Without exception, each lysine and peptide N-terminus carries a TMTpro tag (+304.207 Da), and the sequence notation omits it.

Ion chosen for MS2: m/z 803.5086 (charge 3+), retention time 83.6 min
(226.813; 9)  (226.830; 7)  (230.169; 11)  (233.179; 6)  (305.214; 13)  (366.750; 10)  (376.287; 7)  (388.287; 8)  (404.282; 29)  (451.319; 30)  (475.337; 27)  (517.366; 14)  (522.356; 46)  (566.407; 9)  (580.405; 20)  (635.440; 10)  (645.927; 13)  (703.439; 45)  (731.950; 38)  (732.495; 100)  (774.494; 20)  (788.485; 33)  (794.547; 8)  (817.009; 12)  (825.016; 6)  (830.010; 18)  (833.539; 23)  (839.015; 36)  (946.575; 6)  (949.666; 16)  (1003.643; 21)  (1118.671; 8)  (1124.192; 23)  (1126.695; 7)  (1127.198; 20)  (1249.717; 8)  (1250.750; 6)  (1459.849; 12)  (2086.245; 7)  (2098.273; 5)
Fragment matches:
* 451.319 = y1 +K
* 522.356 = y2 +A
* 635.440 = y3 +I
* 732.495 = y4 +P
* 366.750 = y4++
* 833.539 = y5 +T
* 1003.643 = y7 +GL
* 1118.671 = y8 +D
* 1249.717 = y9 +M
* 1459.849 = y11 +PI
* 946.575 = y12++ +K
* 404.282 = b1 +V
* 517.366 = b2 +I
* 949.666 = b3 +K
* 475.337 = b3++
* 580.405 = b5++ +PI
* 645.927 = b6++ +M
* 703.439 = b7++ +D
* 731.950 = b8++ +G
* 788.485 = b9++ +L
* 839.015 = b10++ +T
* 830.010 = b10-H2O++
* 376.287 = a1
* 305.214 = tag ion
Rank 1: VIKPIMDGLTPIAK [near certain]
Chemical formula: C93[13C]21H197N19[15N]6O27S
Share of listed intensity explained: 78%
Bond coverage: 12 of 13
Precursor neutral mass: 2407.504 Da
Stretches of unproven order: P4-I5

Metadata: Digestion protease: trypsin. The data come from Orbitrap Fusion Lumos.